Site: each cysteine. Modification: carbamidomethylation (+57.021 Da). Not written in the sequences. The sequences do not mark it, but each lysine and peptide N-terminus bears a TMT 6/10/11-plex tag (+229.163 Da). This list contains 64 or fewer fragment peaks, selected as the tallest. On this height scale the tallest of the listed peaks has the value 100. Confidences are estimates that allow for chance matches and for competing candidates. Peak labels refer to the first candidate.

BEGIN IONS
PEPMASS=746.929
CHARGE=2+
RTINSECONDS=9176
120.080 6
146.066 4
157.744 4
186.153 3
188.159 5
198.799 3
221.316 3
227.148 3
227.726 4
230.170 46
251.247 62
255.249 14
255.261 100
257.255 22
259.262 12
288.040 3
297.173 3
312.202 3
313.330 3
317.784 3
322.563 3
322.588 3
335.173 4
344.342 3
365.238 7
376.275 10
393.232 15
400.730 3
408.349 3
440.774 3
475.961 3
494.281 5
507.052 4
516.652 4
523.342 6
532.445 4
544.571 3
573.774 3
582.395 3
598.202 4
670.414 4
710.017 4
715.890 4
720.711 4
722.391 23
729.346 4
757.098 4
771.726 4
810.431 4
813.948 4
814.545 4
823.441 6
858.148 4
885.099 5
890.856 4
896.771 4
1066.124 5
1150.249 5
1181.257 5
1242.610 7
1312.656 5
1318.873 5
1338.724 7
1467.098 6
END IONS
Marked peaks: Imm-F (120.080); tag ion (230.170); a1 (365.238); y1 (376.275); b1 (393.232); b2 (494.281); y2 (523.342); y3 (670.414); b4 (722.391); b5 (823.441)
Shortlist:
1. YTLDTFFK [98%]
Mods: only the fixed ones
Monoisotopic mass: 1491.8379 Da
Explained intensity: 24%
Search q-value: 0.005
Protein: Arachidonate 5-lipoxygenase (MGAL_10B037563, A0A8B6EVT8)
Taxon: Mytilus galloprovincialis
Order not fixed by the main ion series: L3-D4

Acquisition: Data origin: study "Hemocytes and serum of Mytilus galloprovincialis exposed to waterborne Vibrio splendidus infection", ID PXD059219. Species: Mytilus galloprovincialis. Sample details: run type: fraction series; material: hemocytes; tmt mix: 5 control and 5 Vibrio splendidus infected pools; fraction: high pH fraction 7. Peptides were produced with trypsin as the protease. Which instrument? LTQ Orbitrap Elite.